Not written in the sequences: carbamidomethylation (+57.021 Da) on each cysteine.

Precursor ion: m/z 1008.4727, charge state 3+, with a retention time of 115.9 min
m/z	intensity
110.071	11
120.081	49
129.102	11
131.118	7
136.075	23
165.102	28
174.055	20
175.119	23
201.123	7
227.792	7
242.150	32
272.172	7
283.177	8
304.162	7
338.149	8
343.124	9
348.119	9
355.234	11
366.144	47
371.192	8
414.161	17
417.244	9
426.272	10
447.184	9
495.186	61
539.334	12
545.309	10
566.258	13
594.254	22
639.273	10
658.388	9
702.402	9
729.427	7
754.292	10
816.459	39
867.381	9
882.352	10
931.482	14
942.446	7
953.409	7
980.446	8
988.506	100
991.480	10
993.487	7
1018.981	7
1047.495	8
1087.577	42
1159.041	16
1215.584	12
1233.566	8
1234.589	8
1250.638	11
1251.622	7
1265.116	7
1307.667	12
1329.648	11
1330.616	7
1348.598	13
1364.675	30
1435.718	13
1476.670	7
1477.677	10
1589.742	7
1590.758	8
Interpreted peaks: 175.119 = y1, 304.162 = y2, 417.244 = y3, 545.309 = y4, 658.388 = y5, 729.427 = y6, 816.459 = y7, 931.482 = y8, 988.506 = y9, 1087.577 = y10, 1250.638 = y11, 1307.667 = y12, 1364.675 = y13, 1435.718 = y14, 993.487 = y19++, 1159.041 = y22++, 1215.584 = y23++, 1265.116 = y24++, 1329.648 = y25++, 366.144 = b2, 495.186 = b3, 594.254 = b4, 338.149 = a2, 566.258 = a4, 201.123 = int IS, 242.150 = int LQ, 348.119 = int W(diox)E, 355.234 = int LQL, 371.192 = int QLE, 426.272 = int ALQL, 447.184 = int W(diox)EV, 110.071 = imm H, 120.081 = imm F, 136.075 = imm Y
Best match: FW(diox)EVISDEHGIDQAGGYVGDSALQLER, probability 90%
Modifications: dioxidation on W2; Calculated mass: 3022.3945 Da; Precursor mass error: +0.6 ppm; Intensity explained: 70%; Protein: Tubulin beta-6 chain (Tubb6, Q922F4); Taxon: Mus musculus; Residues whose order the peaks leave open: F1-W2, S6-E8, H9-Q13

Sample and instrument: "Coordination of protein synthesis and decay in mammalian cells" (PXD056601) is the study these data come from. Species of origin: Mus musculus. Cleaved with trypsin. Spectra were acquired by HCD fragmentation; the instrument was Orbitrap Exploris 480.